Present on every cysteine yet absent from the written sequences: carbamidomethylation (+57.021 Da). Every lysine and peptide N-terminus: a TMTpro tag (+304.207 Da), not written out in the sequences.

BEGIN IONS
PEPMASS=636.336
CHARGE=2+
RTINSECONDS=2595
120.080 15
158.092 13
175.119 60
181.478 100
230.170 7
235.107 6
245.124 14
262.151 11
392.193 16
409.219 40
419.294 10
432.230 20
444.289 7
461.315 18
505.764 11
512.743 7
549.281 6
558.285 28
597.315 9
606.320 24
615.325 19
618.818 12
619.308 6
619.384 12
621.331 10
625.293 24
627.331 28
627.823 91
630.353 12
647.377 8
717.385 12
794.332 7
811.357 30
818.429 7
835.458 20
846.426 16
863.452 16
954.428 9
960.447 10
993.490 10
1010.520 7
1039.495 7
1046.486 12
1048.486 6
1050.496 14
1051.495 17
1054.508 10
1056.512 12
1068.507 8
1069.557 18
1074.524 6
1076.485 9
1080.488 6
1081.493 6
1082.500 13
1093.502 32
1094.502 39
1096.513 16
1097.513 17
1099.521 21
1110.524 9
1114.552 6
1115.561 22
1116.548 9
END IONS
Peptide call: RGESEFSR - 98%
Modifications: only the fixed ones | Calculated mass: 1270.6591 Da | Explained intensity: 47% | Bonds covered: 5 of 7 | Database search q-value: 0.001 | Protein: DNA repair protein SWI5 homolog (Swi5, A0A0A0MQ99) | Position in protein: 21-28 | Neutral mass: 1270.657 Da
Peak identities:
immonium F: 120.08
y1-17: 158.09
y1: 175.12
internal FS: 235.11
y2-17: 245.12
y2: 262.15
y3-17: 392.19
y3: 409.22
b5^2: 432.23
b1: 461.32
b6^2: 505.76
b7^2: 549.28
a3: 619.38
y5: 625.29
precursor-18^2: 627.33
precursor-17^2: 627.82
b3-17: 630.35
b3: 647.38
b4-17: 717.39
y7-17: 794.33
y7: 811.36
a5: 835.46
b5-17: 846.43
b5: 863.45
b6-17: 993.49
b6: 1010.52

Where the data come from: The study's record names Homo sapiens and Mus musculus. Conditions of this sample: run type: fraction series; material: hippocampus; tmt channels: wild type and Crbn knockout mice (4 each); fraction: 10. Protein cleavage by trypsin. Spectra from Orbitrap Eclipse, fragmentation method HCD.